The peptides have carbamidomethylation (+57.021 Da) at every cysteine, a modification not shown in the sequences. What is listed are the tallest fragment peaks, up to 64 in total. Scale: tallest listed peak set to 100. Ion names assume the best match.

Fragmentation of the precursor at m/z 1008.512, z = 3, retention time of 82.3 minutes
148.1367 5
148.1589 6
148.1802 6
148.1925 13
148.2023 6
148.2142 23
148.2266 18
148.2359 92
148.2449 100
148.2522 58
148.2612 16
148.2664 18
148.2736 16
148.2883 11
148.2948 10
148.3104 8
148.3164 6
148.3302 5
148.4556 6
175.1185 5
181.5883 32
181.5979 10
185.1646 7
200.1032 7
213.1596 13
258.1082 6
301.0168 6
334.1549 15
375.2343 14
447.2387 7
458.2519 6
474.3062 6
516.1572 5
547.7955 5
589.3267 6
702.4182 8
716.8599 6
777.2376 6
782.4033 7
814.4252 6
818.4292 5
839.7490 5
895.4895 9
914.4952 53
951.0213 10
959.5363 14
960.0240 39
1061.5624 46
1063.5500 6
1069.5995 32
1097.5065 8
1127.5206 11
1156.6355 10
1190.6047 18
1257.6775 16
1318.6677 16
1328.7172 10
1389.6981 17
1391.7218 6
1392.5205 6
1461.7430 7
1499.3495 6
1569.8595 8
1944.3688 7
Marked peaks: 175.1185 is y1, 375.2343 is y3, 474.3062 is y4, 589.3267 is y5, 702.4182 is y6, 914.4952 is y8, 1061.5624 is y9, 1190.6047 is y10, 1318.6677 is y11, 1389.6981 is y12, 213.1596 is b2, 814.4252 is b9, 895.4895 is b10-H2O, 185.1646 is a2, 200.1032 is internal AGA, 258.1082 is internal EAG
Call: VIVSEAGASVYSASELAAQEFPDLDVSLR
Estimated probability: 90%
Calculated mass: 3022.5135 Da | Share of listed intensity explained: 24% | Cleavages seen: 12 of 28 | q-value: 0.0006 | Residues whose order the peaks leave open: V1-I2, V3-S9, V10-A17, P22-D23, S27-L28

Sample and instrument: The proteins underwent trypsin digestion. The instrument in this experiment was Orbitrap Eclipse.